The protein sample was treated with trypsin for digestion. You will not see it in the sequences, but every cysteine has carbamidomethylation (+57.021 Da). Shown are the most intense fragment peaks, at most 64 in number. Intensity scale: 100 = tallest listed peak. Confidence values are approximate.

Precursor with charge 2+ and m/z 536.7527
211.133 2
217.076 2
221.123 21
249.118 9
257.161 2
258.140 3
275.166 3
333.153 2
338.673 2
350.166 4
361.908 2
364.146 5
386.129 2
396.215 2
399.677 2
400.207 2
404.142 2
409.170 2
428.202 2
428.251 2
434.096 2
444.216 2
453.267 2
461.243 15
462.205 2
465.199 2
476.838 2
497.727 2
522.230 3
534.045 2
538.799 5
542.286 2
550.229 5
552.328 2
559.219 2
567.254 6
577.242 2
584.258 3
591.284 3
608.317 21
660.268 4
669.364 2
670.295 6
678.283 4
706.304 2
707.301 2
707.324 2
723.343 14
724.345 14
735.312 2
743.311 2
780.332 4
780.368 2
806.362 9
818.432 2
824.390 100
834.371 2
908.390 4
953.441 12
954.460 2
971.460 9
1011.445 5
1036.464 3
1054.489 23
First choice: TFTDFWQK
Confidence: 99%
Modifications: none
Chemical formula: C52H69N11O14
Share of listed intensity explained: 55%
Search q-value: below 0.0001
Residues whose order the peaks leave open: Q7-K8
Interpreted peaks: 257.161 (y2-18), 258.140 (y2-17), 275.166 (y2), 350.166 (b3), 364.146 (int FTD), 444.216 (y3-17), 461.243 (y3), 465.199 (b4), 550.229 (int TDFW), 577.242 (int DFWQ), 591.284 (y4-17), 608.317 (y4), 723.343 (y5), 780.332 (b6-18), 824.390 (y6), 908.390 (b7-18), 953.441 (y7-18), 971.460 (y7)